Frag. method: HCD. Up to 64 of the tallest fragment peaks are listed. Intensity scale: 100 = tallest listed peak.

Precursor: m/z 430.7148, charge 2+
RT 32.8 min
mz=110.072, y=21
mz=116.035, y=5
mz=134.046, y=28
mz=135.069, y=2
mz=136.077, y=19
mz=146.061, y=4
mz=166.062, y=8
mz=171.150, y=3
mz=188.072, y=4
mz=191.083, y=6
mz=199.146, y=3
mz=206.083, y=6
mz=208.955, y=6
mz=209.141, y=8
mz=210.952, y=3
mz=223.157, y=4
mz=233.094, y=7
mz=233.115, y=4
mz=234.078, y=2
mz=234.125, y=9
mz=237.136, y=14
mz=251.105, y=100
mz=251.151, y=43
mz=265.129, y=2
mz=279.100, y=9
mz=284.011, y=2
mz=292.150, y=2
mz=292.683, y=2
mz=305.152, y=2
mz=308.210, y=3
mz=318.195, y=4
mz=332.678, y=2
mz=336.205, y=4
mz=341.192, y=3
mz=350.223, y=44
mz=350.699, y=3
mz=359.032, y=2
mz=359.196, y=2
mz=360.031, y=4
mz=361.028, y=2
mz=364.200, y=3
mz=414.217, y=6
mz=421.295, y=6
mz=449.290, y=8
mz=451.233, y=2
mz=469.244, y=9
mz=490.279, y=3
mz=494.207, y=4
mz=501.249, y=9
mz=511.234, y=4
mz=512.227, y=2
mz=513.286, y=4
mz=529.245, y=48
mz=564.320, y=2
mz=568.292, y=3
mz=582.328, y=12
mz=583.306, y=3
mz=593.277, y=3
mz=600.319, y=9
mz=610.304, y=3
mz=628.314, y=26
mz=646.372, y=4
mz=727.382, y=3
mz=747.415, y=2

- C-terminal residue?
  Aspartate [D].

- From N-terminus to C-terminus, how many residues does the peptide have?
  Peptide length = 7 residues.

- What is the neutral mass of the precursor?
  859.415 Da, from (m/z − 1.00728) × 2.

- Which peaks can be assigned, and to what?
  - imm(H), 110.072
- y1-H2O, 116.035
- y1, 134.046
- imm(Y), 136.077
- int VV-CO, 171.150
- int VV, 199.146
- int HV-CO, 209.141
- int IH-CO, 223.157
- y2, 233.115
- int HV, 237.136
- a2, 251.105
- int IH, 251.151
- b4++, 265.129
- b2, 279.100
- int HVV, 336.205
- int IHV, 350.223
- int YIH, 414.217
- int IHVV, 449.290
- y4-H2O, 451.233
- y4, 469.244
- a4, 501.249
- b4-H2O, 511.234
- int YIHV, 513.286
- b4, 529.245
- y5-H2O, 564.320
- y5, 582.328
- a5, 600.319
- b5-H2O, 610.304
- b5, 628.314
- b6, 727.382

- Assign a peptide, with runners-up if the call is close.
  DYIHVVD
Confidence in the match: 95%

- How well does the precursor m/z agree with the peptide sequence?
  Expected m/z 430.7111; deviation +8.7 ppm.

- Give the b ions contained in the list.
  b2, b4, b5 and b6.

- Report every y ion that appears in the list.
  y1, y2, y4 and y5.

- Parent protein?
  UDP-glucose 4-epimerase (GALE, Q14376), residues 240 to 246.